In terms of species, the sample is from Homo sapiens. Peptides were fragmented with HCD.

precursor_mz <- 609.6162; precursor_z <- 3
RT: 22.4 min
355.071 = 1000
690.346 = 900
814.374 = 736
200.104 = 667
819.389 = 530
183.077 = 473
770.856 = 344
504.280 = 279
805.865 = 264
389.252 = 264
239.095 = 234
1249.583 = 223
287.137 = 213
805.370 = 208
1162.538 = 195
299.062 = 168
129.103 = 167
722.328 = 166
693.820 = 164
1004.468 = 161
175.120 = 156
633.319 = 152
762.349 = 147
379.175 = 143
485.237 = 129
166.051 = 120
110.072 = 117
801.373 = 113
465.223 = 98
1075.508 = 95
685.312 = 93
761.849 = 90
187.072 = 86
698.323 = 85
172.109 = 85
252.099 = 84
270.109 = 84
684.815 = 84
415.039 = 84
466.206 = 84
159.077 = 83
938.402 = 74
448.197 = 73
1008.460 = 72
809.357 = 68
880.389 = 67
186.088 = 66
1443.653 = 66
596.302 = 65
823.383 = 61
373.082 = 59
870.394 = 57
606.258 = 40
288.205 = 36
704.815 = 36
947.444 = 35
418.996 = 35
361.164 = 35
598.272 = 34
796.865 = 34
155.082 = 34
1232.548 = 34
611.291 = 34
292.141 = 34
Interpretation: AQSPGHSSAGQEGEDTLR
Match probability: 99%
Modifications: none
Elemental formula: C72H115N25O31
Theoretical neutral mass: 1825.8191 Da
Mass error: +4.2 ppm
Matched intensity: 74%
Backbone bonds with an ion: 16 of 17
Protein match: Torsin-1A-interacting protein 2 (TOR1AIP2, Q8NFQ8)
Residues: 161-178
Species: Homo sapiens
Observed mass: 1825.827 Da
Peak labels: 110.072 (Imm-H); 155.082 (int PG); 159.077 (int SA); 172.109 (a2); 175.120 (y1); 183.077 (b2-NH3); 186.088 (int GQ); 187.072 (int EG); 200.104 (b2); 270.109 (b3-NH3); 287.137 (b3); 288.205 (y2); 292.141 (int PGH); 379.175 (int SPGH); 389.252 (y3); 465.223 (y8-H2O^2); 466.206 (int PGHSS); 504.280 (y4); 633.319 (y5); 684.815 (y13-H2O^2); 685.312 (y13-NH3^2); 690.346 (y6); 693.820 (y13^2); 722.328 (y14^2); 761.849 (y15-H2O^2); 762.349 (y15-NH3^2); 770.856 (y15^2); 801.373 (y7-H2O); 805.370 (b9-H2O); 805.865 (y16-NH3^2); 814.374 (y16^2); 819.389 (y7); 880.389 (b10); 947.444 (y8); 1004.468 (y9); 1008.460 (b11); 1075.508 (y10); 1162.538 (y11); 1232.548 (y12-NH3); 1249.583 (y12); 1443.653 (y14)